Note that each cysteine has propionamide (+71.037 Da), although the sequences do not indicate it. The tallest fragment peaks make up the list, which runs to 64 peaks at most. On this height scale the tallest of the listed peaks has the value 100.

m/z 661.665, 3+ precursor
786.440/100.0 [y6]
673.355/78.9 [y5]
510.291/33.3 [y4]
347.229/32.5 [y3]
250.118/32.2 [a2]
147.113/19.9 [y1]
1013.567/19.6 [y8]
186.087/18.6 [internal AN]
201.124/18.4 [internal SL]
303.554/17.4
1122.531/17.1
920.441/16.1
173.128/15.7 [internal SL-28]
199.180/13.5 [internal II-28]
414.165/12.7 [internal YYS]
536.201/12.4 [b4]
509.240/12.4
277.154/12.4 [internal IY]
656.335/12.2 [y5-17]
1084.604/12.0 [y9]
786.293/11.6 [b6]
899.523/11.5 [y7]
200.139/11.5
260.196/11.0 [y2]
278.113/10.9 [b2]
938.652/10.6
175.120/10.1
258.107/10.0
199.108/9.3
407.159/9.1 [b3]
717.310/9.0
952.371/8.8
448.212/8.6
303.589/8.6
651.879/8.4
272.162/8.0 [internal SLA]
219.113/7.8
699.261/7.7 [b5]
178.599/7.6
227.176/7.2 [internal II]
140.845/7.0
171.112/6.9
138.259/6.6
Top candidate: NYQ[+0.9840]EYSLANIIYYSLK - 75%; alternatively N[+0.9840]YQEYSLANIIYYSLK - 20%
Same sequence; the site is what is uncertain.
From protein: ATP synthase F(1) complex subunit gamma, mitochondrial (ATP5F1C, P05631)
Observed mass: 1981.973 Da

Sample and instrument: Origin (species): Bos taurus. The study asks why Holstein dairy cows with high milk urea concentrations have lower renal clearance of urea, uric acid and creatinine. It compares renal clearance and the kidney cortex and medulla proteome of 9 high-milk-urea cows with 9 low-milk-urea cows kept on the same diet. Protease: trypsin. The mass spectrometer was Q Exactive HF.